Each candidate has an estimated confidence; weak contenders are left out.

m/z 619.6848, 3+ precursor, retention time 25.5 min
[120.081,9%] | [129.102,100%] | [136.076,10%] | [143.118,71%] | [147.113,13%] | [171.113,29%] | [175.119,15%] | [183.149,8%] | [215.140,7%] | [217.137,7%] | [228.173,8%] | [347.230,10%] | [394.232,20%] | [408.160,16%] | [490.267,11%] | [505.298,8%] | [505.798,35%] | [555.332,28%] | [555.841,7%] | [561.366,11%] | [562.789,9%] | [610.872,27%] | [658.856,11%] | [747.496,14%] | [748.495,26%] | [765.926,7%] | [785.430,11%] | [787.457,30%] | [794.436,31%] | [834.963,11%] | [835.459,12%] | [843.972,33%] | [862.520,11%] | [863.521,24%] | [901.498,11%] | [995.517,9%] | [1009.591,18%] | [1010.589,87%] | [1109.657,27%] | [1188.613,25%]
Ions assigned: 147.113 = y1, 347.230 = y3, 561.366 = y5, 787.457 = y7, 394.232 = y7^2, 901.498 = y8, 1188.613 = y11, 658.856 = y12^2, 765.926 = y14^2, 794.436 = y15^2, 843.972 = y16^2, 171.113 = b2, 129.102 = y1-H2O, 785.430 = y15-H2O^2, 834.963 = y16-H2O^2, 835.459 = y16-NH3^2, 143.118 = a2
Proposed peptide: GIVGTLKGTENPETISIK
Match confidence: 99%
Other candidates: none found
Molecular formula: C81H141N21O28
Calculated monoisotopic mass: 1856.0255 Da
Bonds covered: 10 of 17
Organism: Methanococcus maripaludis
Measured neutral mass: 1856.033 Da

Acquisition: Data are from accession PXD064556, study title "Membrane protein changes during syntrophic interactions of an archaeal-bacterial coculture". Species listed for the study: Nitratidesulfovibrio vulgaris str. Hildenborough and Methanococcus maripaludis S2. Recorded for this sample: treatment: monoculture; material: whole cells; medium: CCMA medium, anaerobic, 37 °C; time: stationary phase. Digestion: trypsin. Instrument used: Orbitrap Exploris 480. Fragmentation used: HCD.